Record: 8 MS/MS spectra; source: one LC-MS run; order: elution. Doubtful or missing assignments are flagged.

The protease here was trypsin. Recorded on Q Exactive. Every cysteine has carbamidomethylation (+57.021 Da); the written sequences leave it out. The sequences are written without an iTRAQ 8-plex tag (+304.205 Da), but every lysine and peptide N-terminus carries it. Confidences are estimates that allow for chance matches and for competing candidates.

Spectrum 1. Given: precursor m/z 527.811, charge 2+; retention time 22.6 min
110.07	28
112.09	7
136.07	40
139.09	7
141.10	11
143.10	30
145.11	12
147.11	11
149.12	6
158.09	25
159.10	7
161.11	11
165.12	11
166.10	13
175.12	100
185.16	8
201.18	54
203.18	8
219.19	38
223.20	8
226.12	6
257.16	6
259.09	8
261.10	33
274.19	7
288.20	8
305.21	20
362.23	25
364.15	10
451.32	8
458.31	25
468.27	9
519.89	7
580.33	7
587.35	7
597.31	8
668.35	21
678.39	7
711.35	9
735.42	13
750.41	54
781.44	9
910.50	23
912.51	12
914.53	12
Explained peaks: no ion series assigned
Peptide call: not identified
Precursor neutral mass: 1053.607 Da

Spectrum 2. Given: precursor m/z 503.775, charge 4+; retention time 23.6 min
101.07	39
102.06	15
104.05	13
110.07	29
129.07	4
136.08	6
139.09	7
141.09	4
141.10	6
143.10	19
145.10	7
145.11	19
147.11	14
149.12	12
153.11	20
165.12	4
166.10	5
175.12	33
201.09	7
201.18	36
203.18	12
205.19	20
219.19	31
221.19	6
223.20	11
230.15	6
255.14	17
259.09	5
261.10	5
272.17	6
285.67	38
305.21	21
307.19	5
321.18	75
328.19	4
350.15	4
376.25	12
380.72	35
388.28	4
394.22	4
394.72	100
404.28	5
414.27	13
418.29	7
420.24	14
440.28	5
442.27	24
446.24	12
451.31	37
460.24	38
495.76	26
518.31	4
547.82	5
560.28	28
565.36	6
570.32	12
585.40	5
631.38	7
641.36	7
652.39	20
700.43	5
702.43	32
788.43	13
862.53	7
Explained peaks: y1 451.31, b1 442.27, b2 570.32, b2²⁺ 285.67, b3 641.36, b3²⁺ 321.18, b4 788.43, b4²⁺ 394.72, a1 414.27, imm. Q 101.07, imm. E 102.06, imm. M 104.05, imm. H 110.07, tag ion 305.21
Peptide call: HQAFM[Oxidation]AELAQNK
Est. probability: 0.55
Runners-up: something unlisted, probability 0.45
Precursor neutral mass: 2011.071 Da

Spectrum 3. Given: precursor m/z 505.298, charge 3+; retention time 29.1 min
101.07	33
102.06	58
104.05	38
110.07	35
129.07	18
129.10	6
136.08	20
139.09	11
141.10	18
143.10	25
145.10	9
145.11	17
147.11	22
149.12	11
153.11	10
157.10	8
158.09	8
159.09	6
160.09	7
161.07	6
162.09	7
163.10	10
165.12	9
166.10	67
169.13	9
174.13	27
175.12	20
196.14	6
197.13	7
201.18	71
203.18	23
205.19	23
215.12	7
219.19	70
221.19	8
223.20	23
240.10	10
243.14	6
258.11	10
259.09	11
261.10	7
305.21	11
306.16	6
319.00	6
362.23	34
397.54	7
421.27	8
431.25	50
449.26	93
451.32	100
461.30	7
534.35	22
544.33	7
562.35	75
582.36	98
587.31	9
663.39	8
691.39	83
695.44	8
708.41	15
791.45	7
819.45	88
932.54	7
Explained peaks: y1 451.32, y2 582.36, y3 695.44, b1 362.23, b2 449.26, b3 562.35, b4 691.39, b5 819.45, b6 932.54, b2-H2O 431.25, a2 421.27, a3 534.35, a4 663.39, internal EQ-H2O 240.10, internal EQ 258.11, imm. Q 101.07, imm. E 102.06, imm. M 104.05
Peptide call: GSLEQIMK
Est. probability: 0.95
Runners-up: nothing close
Monoisotopic mass: 1512.8795 Da; Bond coverage: 7 of 7; Precursor neutral mass: 1512.872 Da

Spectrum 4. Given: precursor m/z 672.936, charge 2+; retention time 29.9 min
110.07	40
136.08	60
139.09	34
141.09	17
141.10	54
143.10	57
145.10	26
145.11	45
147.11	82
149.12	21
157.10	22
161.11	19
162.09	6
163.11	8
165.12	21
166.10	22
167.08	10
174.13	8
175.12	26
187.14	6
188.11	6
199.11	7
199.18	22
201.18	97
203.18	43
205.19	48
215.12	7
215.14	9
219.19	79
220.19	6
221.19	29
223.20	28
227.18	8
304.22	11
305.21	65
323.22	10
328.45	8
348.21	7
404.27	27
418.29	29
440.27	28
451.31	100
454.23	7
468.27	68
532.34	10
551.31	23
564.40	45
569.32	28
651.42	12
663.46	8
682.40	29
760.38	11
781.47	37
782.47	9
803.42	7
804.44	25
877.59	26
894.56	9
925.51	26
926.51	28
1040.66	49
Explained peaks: no ion series assigned
Peptide call: unknown
Precursor neutral mass: 1343.857 Da

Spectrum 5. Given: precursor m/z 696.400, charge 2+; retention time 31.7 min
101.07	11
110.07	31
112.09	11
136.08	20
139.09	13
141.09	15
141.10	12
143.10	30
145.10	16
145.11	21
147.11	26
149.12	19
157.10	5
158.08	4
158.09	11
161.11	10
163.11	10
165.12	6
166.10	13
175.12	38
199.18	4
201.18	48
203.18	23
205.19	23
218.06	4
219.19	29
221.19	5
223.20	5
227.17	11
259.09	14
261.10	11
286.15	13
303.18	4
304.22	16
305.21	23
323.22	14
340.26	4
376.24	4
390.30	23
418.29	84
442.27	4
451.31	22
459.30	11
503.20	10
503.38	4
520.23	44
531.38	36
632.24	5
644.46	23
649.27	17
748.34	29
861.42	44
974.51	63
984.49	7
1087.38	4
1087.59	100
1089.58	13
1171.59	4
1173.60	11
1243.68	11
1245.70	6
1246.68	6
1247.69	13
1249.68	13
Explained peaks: y1 175.12, y2 303.18, y4 520.23, y5 649.27, y6 748.34, y7 861.42, y8 974.51, b1 418.29, b2 531.38, b3 644.46, y1-NH3 158.09, y2-NH3 286.15, y4-NH3 503.20, y5-NH3 632.24, a1 390.30, a2 503.38, imm. Q 101.07, imm. R-NH3 112.09
Peptide call: LIIVEGCQR
Est. probability: 0.95
Runners-up: nothing close
Monoisotopic mass: 1390.7909 Da; Bond coverage: 7 of 8; Precursor neutral mass: 1390.785 Da

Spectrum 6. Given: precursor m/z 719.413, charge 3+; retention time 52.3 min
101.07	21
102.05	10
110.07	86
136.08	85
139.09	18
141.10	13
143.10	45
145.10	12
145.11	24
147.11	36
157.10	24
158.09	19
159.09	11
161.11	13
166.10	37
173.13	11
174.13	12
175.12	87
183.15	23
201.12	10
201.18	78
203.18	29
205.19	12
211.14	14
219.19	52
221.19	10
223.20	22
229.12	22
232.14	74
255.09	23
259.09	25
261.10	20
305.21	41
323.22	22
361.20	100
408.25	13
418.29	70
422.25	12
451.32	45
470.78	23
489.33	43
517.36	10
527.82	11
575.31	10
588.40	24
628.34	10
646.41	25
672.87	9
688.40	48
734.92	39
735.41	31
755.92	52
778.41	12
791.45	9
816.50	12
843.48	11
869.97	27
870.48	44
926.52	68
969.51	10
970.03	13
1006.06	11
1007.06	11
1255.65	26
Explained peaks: no ion series assigned
Peptide call: no reliable match
Precursor neutral mass: 2155.217 Da

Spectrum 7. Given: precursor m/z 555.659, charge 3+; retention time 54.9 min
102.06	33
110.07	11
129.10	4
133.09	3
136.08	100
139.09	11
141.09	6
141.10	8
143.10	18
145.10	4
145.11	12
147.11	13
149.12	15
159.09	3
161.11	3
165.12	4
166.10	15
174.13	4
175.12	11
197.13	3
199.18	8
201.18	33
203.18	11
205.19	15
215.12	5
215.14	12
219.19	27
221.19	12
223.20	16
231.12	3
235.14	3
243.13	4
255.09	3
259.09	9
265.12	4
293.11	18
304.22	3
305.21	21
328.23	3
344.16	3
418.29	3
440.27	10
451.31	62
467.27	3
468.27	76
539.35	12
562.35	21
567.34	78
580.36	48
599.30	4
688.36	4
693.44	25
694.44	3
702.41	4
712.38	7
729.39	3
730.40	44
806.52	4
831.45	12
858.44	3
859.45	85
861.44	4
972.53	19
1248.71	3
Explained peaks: y1 451.31, y2 580.36, y3 693.44, y4 806.52, b1 468.27, b2 567.34, b3 730.40, b4 859.45, b5 972.53, y2-H2O 562.35, a1 440.27, a2 539.35, a3 702.41, a4 831.45, internal EL-CO 215.14, internal EL 243.13, internal YE-CO 265.12, internal YE 293.11, imm. E 102.06, imm. Y 136.08, tag ion 305.21
Peptide call: YVYELLEK
Est. probability: 0.98
Runners-up: nothing close
Monoisotopic mass: 1663.9646 Da; Bond coverage: 7 of 7; Precursor neutral mass: 1663.955 Da

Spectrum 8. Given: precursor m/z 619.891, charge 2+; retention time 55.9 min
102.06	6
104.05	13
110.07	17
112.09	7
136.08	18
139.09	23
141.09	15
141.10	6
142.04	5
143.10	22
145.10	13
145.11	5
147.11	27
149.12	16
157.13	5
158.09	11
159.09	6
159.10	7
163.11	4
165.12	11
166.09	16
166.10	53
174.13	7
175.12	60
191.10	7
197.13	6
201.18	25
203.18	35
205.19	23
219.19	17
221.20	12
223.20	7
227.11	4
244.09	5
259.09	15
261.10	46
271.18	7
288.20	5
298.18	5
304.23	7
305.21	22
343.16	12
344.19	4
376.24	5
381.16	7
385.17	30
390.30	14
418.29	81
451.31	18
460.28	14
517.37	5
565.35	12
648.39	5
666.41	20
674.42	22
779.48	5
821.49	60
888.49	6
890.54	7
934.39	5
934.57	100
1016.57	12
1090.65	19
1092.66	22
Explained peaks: y1 175.12, y2 288.20, y4 460.28, y6 674.42, y7 821.49, b1 418.29, b2 565.35, b3 666.41, b4 779.48, y1-NH3 158.09, y2-NH3 271.18, b3-H2O 648.39, a1 390.30, imm. R-NH3 112.09, tag ion 305.21
Peptide call: LFTLTALR
Est. probability: 0.65
Runners-up: something unlisted, probability 0.35
Precursor neutral mass: 1237.767 Da